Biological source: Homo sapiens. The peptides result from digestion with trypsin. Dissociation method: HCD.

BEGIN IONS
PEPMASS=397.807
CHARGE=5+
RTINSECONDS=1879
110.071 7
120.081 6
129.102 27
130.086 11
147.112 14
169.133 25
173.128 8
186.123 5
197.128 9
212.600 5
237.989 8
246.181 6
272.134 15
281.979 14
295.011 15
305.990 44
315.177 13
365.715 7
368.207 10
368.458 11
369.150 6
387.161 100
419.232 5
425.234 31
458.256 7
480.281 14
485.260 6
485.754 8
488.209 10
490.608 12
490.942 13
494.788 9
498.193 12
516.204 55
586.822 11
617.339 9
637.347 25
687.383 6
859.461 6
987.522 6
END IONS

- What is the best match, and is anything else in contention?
  RDDEPVTGKQELHSFVK (prob. 99%)

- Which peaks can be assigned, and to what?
  m/z 387.161: b3
m/z 516.204: b4
m/z 425.234: y11 3+
m/z 129.102: y1-H2O
m/z 637.347: y11 2+
m/z 272.134: b2
m/z 480.281: y4
m/z 147.112: y1
m/z 490.942: y13 3+ isotope
m/z 490.608: y13 3+
m/z 498.193: b4-H2O
m/z 586.822: y10 2+
m/z 130.086: y1-NH3
m/z 488.209: a4
m/z 617.339: y5
m/z 197.128: y3 2+
m/z 485.754: y8-NH3 2+
m/z 458.256: y12 3+
m/z 110.071: imm(H)
m/z 365.715: y6 2+
m/z 120.081: imm(F)
m/z 246.181: y2
m/z 369.150: b3-H2O
m/z 987.522: y8
m/z 859.461: y7
m/z 485.260: y8-H2O 2+
m/z 186.123: int GK